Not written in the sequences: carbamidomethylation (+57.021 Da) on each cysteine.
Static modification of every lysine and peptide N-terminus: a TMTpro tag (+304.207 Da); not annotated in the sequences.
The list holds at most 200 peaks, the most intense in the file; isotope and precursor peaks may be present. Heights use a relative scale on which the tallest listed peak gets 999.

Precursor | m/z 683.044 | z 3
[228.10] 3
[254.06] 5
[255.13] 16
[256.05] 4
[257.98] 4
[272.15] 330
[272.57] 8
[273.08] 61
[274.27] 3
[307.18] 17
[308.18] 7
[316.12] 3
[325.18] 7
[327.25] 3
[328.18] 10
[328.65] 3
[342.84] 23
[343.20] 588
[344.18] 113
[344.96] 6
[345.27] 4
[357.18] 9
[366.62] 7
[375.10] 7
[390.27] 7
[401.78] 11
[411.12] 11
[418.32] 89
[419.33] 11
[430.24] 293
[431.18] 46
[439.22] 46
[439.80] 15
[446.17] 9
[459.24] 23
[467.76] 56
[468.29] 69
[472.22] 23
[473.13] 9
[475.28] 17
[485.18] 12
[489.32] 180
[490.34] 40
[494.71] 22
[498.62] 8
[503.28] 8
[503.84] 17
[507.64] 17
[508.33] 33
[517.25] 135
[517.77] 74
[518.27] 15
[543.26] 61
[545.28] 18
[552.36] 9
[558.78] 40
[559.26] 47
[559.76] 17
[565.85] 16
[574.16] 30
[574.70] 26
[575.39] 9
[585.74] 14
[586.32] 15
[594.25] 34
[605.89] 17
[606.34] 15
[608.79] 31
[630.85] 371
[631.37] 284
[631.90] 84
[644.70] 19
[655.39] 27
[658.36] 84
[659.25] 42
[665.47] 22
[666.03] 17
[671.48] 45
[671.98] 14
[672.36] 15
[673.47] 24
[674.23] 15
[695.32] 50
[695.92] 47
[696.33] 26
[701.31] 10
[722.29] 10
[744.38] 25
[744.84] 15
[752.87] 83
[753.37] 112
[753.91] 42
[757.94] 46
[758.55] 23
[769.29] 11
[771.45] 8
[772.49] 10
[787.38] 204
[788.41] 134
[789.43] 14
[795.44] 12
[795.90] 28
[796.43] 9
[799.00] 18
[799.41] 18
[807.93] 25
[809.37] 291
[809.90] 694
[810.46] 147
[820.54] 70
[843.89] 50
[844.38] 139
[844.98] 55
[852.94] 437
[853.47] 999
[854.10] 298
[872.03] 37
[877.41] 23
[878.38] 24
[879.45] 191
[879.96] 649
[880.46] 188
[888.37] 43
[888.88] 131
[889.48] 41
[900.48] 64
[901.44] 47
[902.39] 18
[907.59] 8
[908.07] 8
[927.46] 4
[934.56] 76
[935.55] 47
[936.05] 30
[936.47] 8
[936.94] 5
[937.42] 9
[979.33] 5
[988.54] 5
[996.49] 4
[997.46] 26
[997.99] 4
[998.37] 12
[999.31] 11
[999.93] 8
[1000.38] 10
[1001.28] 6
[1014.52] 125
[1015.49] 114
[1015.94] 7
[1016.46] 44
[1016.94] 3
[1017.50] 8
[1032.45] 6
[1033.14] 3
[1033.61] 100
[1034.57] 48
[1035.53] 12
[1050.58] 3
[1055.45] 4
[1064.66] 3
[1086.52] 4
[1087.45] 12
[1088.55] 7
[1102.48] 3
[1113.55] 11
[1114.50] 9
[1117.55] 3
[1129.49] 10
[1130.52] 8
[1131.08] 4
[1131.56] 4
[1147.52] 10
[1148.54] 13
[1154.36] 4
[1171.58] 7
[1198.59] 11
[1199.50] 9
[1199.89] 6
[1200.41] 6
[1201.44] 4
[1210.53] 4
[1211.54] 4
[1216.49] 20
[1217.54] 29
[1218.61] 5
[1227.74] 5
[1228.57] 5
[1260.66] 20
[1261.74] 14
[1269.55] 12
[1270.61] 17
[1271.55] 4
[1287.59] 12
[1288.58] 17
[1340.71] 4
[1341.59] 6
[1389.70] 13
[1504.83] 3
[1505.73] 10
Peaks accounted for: 272.15 [y2] | 343.20 [y3] | 430.24 [y4] | 543.26 [y5] | 658.36 [y6] | 787.38 [y7] | 900.48 [y8] | 1014.52 [y9] | 418.32 [b1] | 489.32 [b2] | 673.47 [b4] | 820.54 [b5] | 877.41 [b6] | 934.56 [b7] | 1033.61 [b8] | 517.25 [b8 2+] | 630.85 [b10 2+] | 753.37 [b12 2+] | 809.90 [b13 2+] | 852.94 [b14 2+] | 888.88 [b15 2+] | 997.46 [y9-NH3] | 655.39 [b4-H2O] | 879.96 [b15-H2O 2+] | 419.33 [b1 13C] | 431.18 [y4 13C] | 490.34 [b2 13C] | 659.25 [y6 13C] | 788.41 [y7 13C] | 901.44 [y8 13C] | 935.55 [b7 13C] | 1034.57 [b8 13C]
Peptide matches:
1. LAPSFGGVNLEDISAPR [99%]
Molecular formula: C85[13C]7H148N22[15N]2O28
Bond coverage: 14 of 16
Observed mass: 2046.110 Da
Order not fixed by the main ion series: P3-S4, P16-R17

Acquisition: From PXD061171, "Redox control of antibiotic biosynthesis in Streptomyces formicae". Derived from Streptomyces formicae. Experimental condition: material: whole-cell biomass; medium: SFM agar; time: 5 days growth. The protease here was trypsin. Instrument used: Orbitrap Eclipse. Fragmentation used: CID. Low-resolution MS/MS; allow 0.5 m/z on fragment masses.